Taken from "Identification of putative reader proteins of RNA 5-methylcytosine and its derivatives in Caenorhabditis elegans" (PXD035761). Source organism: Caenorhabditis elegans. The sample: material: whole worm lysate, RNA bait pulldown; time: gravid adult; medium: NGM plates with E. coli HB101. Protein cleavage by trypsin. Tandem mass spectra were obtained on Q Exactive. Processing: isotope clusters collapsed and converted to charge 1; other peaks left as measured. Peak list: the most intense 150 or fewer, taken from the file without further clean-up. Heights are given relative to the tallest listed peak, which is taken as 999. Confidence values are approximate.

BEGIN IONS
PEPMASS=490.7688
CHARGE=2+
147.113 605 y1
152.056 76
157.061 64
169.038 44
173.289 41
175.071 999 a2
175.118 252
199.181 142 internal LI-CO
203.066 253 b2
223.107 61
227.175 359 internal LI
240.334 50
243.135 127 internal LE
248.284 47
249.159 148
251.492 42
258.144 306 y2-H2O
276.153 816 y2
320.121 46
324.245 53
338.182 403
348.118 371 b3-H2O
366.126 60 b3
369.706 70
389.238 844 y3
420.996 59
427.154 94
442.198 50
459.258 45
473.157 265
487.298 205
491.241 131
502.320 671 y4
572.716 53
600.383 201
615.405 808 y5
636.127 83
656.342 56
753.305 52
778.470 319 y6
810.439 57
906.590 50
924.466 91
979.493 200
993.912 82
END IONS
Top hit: DSYLILEK, probability 0.99
Chemical formula: C45H73N9O15; Error: +0.4 ppm; Intensity explained: 68%; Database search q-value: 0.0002; Protein: 26S protease regulatory subunit 6A (rpt-5, O76371); Observed mass: 979.523 Da